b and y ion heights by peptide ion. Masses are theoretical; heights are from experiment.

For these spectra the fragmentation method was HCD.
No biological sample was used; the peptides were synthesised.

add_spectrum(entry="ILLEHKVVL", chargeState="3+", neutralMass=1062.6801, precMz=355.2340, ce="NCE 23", peak_list=[
    (132.102, 170, "y1"),
    (227.175, 200, "b2"),
    (231.170, 100, "y2"),
    (298.200, 100, "y5 2+"),
    (362.721, 100, "y6 2+"),
    (419.263, 569, "y7 2+"),
    (458.334, 70, "y4"),
    (475.805, 999, "y8 2+"),
    (595.393, 130, "y5"),
    (724.435, 190, "y6"),
    (837.519, 30, "y7")
])

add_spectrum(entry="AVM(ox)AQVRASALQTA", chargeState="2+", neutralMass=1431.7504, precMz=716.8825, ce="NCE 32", peak_list=[
    (171.113, 360, "b2"),
    (191.103, 739, "y2"),
    (318.148, 569, "b3"),
    (319.161, 200, "y3"),
    (389.185, 130, "b4"),
    (422.229, 30, "b8 2+"),
    (465.745, 160, "b9 2+"),
    (501.263, 200, "b10 2+"),
    (517.244, 110, "b5"),
    (557.805, 60, "b11 2+"),
    (616.312, 50, "b6"),
    (672.359, 80, "b13 2+"),
    (772.413, 140, "b7"),
    (817.453, 250, "y8"),
    (843.451, 70, "b8"),
    (916.521, 230, "y9"),
    (930.483, 250, "b9"),
    (1001.520, 689, "b10"),
    (1044.580, 200, "y10"),
    (1114.604, 999, "b11"),
    (1115.617, 669, "y11"),
    (1242.662, 370, "b12"),
    (1262.652, 70, "y12")
])

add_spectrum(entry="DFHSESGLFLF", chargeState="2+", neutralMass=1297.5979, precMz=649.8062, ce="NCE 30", peak_list=[
    (166.086, 539, "y1"),
    (279.170, 460, "y2"),
    (400.162, 70, "b3"),
    (426.239, 20, "y3"),
    (437.190, 50, "b8 2+"),
    (487.194, 50, "b4"),
    (616.236, 90, "b5"),
    (703.268, 110, "b6"),
    (760.290, 250, "b7"),
    (873.374, 999, "b8"),
    (1020.442, 859, "b9"),
    (1133.526, 90, "b10")
])

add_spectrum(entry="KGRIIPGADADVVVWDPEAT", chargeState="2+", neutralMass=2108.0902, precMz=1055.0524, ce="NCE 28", peak_list=[
    (120.066, 10, "y1"),
    (320.145, 20, "y3"),
    (417.198, 999, "y4"),
    (455.309, 10, "b4"),
    (532.225, 170, "y5"),
    (547.801, 90, "b11 2+"),
    (568.393, 260, "b5"),
    (597.336, 230, "b12 2+"),
    (646.870, 330, "b13 2+"),
    (665.446, 10, "b6"),
    (696.404, 290, "b14 2+"),
    (718.304, 90, "y6"),
    (789.444, 120, "b15 2+"),
    (793.504, 30, "b8"),
    (817.373, 40, "y7"),
    (846.957, 559, "b16 2+"),
    (895.483, 40, "b17 2+"),
    (908.531, 110, "b9"),
    (916.441, 20, "y8"),
    (960.005, 100, "b18 2+"),
    (979.568, 20, "b10"),
    (995.523, 180, "b19 2+"),
    (1015.509, 10, "y9"),
    (1094.595, 110, "b11"),
    (1193.664, 70, "b12"),
    (1292.732, 130, "b13"),
    (1391.801, 160, "b14"),
    (1577.880, 20, "b15"),
    (1692.907, 10, "b16")
])

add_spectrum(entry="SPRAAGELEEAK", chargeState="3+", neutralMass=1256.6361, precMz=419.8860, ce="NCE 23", peak_list=[
    (147.113, 120, "y1"),
    (185.092, 10, "b2"),
    (206.619, 20, "b4 2+"),
    (218.150, 140, "y2"),
    (238.621, 20, "y4 2+"),
    (242.137, 120, "b5 2+"),
    (270.648, 70, "b6 2+"),
    (295.163, 380, "y5 2+"),
    (335.169, 470, "b7 2+"),
    (347.193, 230, "y3"),
    (388.195, 40, "y7 2+"),
    (391.711, 140, "b8 2+"),
    (412.230, 60, "b4"),
    (456.233, 60, "b9 2+"),
    (459.232, 20, "y9 2+"),
    (476.235, 829, "y4"),
    (483.267, 210, "b5"),
    (520.754, 40, "b10 2+"),
    (537.283, 120, "y10 2+"),
    (540.289, 290, "b6"),
    (585.809, 200, "y11 2+"),
    (589.319, 659, "y5"),
    (669.331, 999, "b7"),
    (718.362, 70, "y6"),
    (775.383, 120, "y7"),
    (782.416, 130, "b8")
])

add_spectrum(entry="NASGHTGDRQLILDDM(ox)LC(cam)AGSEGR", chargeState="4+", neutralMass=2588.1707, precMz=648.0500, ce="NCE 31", peak_list=[
    (175.119, 50, "y1"),
    (186.087, 70, "b2"),
    (224.611, 10, "y4 2+"),
    (232.140, 170, "y2"),
    (273.119, 10, "b3"),
    (288.640, 10, "y6 2+"),
    (330.141, 20, "b4"),
    (361.183, 60, "y3"),
    (368.656, 100, "y7 2+"),
    (425.198, 20, "y8 2+"),
    (448.215, 130, "y4"),
    (467.200, 60, "b5"),
    (505.237, 869, "y5"),
    (512.731, 60, "b10 2+"),
    (531.925, 50, "b15 3+"),
    (568.247, 50, "b6"),
    (569.273, 240, "b11 2+"),
    (576.274, 999, "y6"),
    (580.937, 20, "b16 3+"),
    (617.301, 60, "y16 3+"),
    (625.815, 280, "b12 2+"),
    (682.357, 160, "b13 2+"),
    (736.304, 769, "y7"),
    (739.871, 160, "b14 2+"),
    (797.384, 979, "b15 2+"),
    (849.388, 140, "y8"),
    (870.902, 599, "b16 2+"),
    (896.397, 20, "b9"),
    (927.444, 90, "b17 2+"),
    (1024.455, 20, "b10"),
    (1137.540, 40, "b11"),
    (1250.624, 50, "b12"),
    (1363.708, 20, "b13")
])

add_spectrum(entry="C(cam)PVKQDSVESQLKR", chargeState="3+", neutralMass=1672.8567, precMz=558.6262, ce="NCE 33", peak_list=[
    (175.119, 290, "y1"),
    (258.091, 70, "b2"),
    (272.682, 20, "y4 2+"),
    (303.214, 150, "y2"),
    (316.198, 330, "y5 2+"),
    (357.159, 330, "b3"),
    (364.673, 60, "b6 2+"),
    (380.719, 170, "y6 2+"),
    (408.189, 160, "b7 2+"),
    (416.298, 260, "y3"),
    (430.253, 80, "y7 2+"),
    (457.724, 60, "b8 2+"),
    (473.769, 130, "y8 2+"),
    (485.254, 60, "b4"),
    (522.245, 90, "b9 2+"),
    (531.283, 60, "y9 2+"),
    (544.357, 220, "y4"),
    (565.761, 30, "b10 2+"),
    (595.312, 150, "y10 2+"),
    (613.313, 30, "b5"),
    (629.790, 20, "b11 2+"),
    (631.389, 829, "y5"),
    (659.360, 350, "y11 2+"),
    (686.332, 20, "b12 2+"),
    (708.894, 190, "y12 2+"),
    (728.340, 100, "b6"),
    (757.420, 210, "y13 2+"),
    (760.431, 999, "y6"),
    (815.372, 240, "b7"),
    (859.500, 160, "y7"),
    (914.440, 140, "b8"),
    (946.532, 80, "y8"),
    (1043.483, 50, "b9"),
    (1061.559, 40, "y9"),
    (1130.515, 10, "b10"),
    (1189.617, 50, "y10"),
    (1258.573, 20, "b11")
])

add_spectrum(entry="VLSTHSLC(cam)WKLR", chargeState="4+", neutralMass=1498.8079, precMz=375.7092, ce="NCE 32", peak_list=[
    (175.119, 671, "y1"),
    (208.653, 15, "y3 2+"),
    (213.160, 104, "b2"),
    (288.203, 775, "y2"),
    (301.692, 75, "y4 2+"),
    (367.199, 984, "y8 3+"),
    (381.708, 388, "y5 2+"),
    (400.882, 253, "y9 3+"),
    (416.298, 865, "y3"),
    (429.892, 239, "y10 3+"),
    (438.250, 149, "y6 2+"),
    (467.587, 15, "y11 3+"),
    (481.766, 611, "y7 2+"),
    (538.298, 253, "b5"),
    (550.295, 954, "y8 2+"),
    (600.819, 149, "y9 2+"),
    (602.377, 790, "y4"),
    (644.335, 283, "y10 2+"),
    (762.408, 731, "y5"),
    (875.492, 447, "y6"),
    (962.524, 999, "y7"),
    (1099.583, 60, "y8")
])

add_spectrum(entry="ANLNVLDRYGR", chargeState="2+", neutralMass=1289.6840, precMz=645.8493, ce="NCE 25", peak_list=[
    (175.119, 130, "y1"),
    (186.087, 200, "b2"),
    (232.140, 40, "y2"),
    (299.171, 100, "b3"),
    (390.212, 20, "y6 2+"),
    (395.204, 150, "y3"),
    (413.214, 120, "b4"),
    (439.746, 30, "y7 2+"),
    (496.767, 50, "y8 2+"),
    (512.283, 230, "b5"),
    (551.305, 999, "y4"),
    (553.309, 130, "y9 2+"),
    (610.331, 60, "y10 2+"),
    (625.367, 20, "b6"),
    (666.332, 40, "y5"),
    (740.394, 370, "b7"),
    (779.416, 70, "y6"),
    (896.495, 50, "b8"),
    (992.527, 30, "y8"),
    (1059.558, 40, "b9"),
    (1116.580, 100, "b10")
])

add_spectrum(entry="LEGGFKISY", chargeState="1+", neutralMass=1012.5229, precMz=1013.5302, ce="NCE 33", peak_list=[
    (182.081, 20, "y1"),
    (243.134, 160, "b2"),
    (269.113, 50, "y2"),
    (300.155, 60, "b3"),
    (357.177, 170, "b4"),
    (382.197, 20, "y3"),
    (504.245, 360, "b5"),
    (510.292, 330, "y4"),
    (632.340, 549, "b6"),
    (657.361, 50, "y5"),
    (714.382, 30, "y6"),
    (745.424, 999, "b7"),
    (771.404, 110, "y7"),
    (832.456, 290, "b8"),
    (900.446, 30, "y8")
])